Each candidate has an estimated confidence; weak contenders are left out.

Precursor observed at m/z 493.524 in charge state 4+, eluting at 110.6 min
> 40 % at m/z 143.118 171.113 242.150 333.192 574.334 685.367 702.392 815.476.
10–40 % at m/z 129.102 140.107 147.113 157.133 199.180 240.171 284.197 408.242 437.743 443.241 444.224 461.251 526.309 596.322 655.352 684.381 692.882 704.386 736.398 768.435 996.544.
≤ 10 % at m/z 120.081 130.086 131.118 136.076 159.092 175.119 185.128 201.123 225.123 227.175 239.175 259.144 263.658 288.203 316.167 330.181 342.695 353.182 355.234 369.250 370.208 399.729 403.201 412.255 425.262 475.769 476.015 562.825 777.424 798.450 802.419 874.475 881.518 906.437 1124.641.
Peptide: ALK(prop)MSPYKDILETHLR [strong]
Modified residues: propionylation on K3
Molecular formula: C89H147N23O25S
Backbone bonds with an ion: 14 of 15
Protein: DNA-dependent protein kinase catalytic subunit (PRKDC, P78527)
What each peak is:
y1 175.119
y2 288.203
y3 425.262
y4 526.309
y4++ 263.658
y5 655.352
y6 768.435
y7 881.518
y8 996.544
y9 1124.641
y9++ 562.825
y11++ 692.882
y12++ 736.398
y14+++ 596.322
b2 185.128
b3 369.250
b6 684.381
b6++ 342.695
a2 157.133
int. K(prop)MS 403.201
immonium Y 136.076

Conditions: Species in the dataset: Escherichia coli and Homo sapiens. Protein cleavage by trypsin. The mass spectrometer used was Orbitrap Eclipse, with HCD as the fragmentation method.